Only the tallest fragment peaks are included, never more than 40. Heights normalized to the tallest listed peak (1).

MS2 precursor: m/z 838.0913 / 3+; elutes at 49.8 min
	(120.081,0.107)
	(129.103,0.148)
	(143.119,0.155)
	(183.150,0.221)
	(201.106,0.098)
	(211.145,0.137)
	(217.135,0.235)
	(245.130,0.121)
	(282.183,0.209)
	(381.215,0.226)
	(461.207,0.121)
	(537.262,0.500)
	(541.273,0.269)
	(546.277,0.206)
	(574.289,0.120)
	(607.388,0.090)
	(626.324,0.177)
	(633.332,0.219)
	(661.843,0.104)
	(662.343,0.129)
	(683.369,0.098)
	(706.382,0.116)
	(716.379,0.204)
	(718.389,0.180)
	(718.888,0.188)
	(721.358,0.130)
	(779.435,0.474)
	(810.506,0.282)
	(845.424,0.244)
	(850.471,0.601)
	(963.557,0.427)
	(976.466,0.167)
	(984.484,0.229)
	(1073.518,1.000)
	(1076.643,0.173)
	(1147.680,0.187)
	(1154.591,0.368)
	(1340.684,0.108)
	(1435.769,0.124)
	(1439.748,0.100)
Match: PFSEIFKVFGMGVPMEGLGGPMGK
Probability correct: 90%
Next best: -
Modifications: none; Elemental formula: C116H178N26O30S3; Protein: Heat shock protein Hsp20 (hsp20, Q6LZE5); Residues: 9-32; Species: Methanococcus maripaludis; Observed mass: 2511.252 Da; Residues the ladder does not order: P1-F2, S3-E4, K7-G12, G17-L18, G19-K24
Assignments: 120.081 = imm. F, 129.103 = y1-H2O, 217.135 = a2, 245.130 = b2, 461.207 = b4, 537.262 = y11^2, 546.277 = y6, 574.289 = b5, 633.332 = b11-H2O^2, 661.843 = b12-H2O^2, 662.343 = b12-H2O^2 iso1, 716.379 = y8, 721.358 = b6, 845.424 = y9, 976.466 = y10, 1073.518 = y11, 1340.684 = b12, 1439.748 = b13

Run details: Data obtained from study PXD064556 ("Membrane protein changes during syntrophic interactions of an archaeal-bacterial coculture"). Species in the dataset: Nitratidesulfovibrio vulgaris str. Hildenborough and Methanococcus maripaludis S2. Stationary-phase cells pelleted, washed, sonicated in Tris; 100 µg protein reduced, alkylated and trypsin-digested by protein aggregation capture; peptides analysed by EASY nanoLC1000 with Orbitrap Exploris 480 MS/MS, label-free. Protein digestion was performed with trypsin. Acquired on Orbitrap Exploris 480 with HCD.